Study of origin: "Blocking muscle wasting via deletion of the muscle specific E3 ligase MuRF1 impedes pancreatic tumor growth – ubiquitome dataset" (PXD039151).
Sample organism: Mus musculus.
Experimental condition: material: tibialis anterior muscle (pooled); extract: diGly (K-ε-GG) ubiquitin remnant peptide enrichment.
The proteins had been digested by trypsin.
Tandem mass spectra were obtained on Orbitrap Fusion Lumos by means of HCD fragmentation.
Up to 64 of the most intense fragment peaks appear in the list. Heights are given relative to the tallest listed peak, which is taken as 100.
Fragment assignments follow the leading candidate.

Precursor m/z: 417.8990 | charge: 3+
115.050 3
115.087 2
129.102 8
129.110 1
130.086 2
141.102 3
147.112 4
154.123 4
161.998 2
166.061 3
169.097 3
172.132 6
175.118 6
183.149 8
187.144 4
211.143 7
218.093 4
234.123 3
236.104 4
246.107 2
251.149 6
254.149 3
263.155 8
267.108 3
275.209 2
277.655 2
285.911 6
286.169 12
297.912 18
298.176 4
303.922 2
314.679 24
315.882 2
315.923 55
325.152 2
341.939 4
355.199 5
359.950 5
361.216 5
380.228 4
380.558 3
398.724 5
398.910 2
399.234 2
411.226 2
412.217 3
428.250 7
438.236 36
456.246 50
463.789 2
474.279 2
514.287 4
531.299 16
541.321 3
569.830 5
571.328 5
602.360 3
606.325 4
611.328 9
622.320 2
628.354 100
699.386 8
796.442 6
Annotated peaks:
141.102	int. PA-CO
169.097	int. PA
175.118	y1
183.149	a2
211.143	b2
246.107	int. SGT
298.176	b3
314.679	y4++
355.199	b4
398.724	y6++
412.217	prec-NH3+++
428.250	a5
438.236	b5-H2O
456.246	b5
531.299	y3
606.325	b7-H2O
611.328	y4-NH3
628.354	y4
699.386	y5
796.442	y6
Peptide: PLSGTPAPNK(gg)R
Certainty: 0.99
Modifications: a diglycine remnant of ubiquitin on K10
Formula: C53H90N18O17
Calculated mass: 1250.6731 Da
Mass error: +1.6 ppm
Explained intensity: 58%
Bond coverage: 8 of 10
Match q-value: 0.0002
Protein match: Myozenin-1 (Myoz1, Q9JK37)
Organism: Mus musculus
Neutral mass: 1250.675 Da
Order not fixed by the main ion series: P1-L2, N9-K10